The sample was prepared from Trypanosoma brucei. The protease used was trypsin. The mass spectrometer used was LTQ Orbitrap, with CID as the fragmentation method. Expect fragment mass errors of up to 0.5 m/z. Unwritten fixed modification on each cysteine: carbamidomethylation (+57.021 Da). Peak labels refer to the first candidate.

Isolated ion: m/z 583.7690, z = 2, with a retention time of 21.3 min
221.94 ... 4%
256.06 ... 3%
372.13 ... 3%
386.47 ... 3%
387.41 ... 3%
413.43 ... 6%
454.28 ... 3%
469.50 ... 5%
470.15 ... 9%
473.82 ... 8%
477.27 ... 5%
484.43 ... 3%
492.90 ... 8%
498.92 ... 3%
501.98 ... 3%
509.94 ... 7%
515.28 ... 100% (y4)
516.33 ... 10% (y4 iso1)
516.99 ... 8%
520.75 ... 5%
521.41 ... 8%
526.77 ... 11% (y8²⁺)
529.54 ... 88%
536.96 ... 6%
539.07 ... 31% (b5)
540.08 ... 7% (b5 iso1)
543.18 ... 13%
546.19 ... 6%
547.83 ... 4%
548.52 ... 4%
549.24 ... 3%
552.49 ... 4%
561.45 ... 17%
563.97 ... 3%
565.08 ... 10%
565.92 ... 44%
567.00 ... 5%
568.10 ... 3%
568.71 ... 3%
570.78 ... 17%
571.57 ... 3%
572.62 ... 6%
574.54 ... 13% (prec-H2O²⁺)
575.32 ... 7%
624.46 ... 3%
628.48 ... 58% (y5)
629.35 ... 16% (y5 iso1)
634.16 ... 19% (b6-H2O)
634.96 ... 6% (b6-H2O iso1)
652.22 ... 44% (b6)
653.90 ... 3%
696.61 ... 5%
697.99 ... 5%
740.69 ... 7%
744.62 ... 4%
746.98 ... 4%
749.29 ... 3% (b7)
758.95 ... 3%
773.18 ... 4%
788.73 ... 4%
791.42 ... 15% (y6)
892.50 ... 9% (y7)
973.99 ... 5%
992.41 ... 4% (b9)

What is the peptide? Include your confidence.
GGCTYLPQDR
Confidence: 99%
Other possibilities: none found